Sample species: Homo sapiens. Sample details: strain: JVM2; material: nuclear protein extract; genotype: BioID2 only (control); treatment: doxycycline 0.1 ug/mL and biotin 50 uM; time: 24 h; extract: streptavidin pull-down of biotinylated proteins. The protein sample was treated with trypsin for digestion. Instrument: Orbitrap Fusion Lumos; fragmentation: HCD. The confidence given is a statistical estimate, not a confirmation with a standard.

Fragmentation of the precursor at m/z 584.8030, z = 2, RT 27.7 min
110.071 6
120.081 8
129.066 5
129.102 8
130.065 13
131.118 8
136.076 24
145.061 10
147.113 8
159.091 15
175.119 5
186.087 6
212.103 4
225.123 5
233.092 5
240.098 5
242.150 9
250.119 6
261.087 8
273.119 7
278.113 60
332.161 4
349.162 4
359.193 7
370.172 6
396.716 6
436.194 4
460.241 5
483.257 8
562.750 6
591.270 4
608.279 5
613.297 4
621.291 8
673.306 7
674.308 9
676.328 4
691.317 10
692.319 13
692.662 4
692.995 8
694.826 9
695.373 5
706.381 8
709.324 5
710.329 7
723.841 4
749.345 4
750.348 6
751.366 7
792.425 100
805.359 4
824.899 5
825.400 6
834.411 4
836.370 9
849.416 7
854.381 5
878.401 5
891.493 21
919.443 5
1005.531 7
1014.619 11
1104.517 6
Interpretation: YNVPNSAIYK
Assignment confidence: 0.99
Elemental formula: C54H81N13O16 | Share of listed intensity explained: 46% | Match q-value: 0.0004 | Source protein: Protein polybromo-1 (PBRM1, Q86U86) | Location: 462-471 | Protein's organism: Homo sapiens | Neutral mass: 1167.591 Da
Assigned peaks: 147.113 = y1, 695.373 = y6, 792.425 = y7, 396.716 = y7++, 891.493 = y8, 1005.531 = y9, 278.113 = b2, 129.102 = y1-H2O, 261.087 = b2-NH3, 250.119 = a2, 212.103 = internal-PN, 273.119 = internal-NSA, 370.172 = internal-PNSA, 483.257 = internal-PNSAI, 136.076 = immonium Y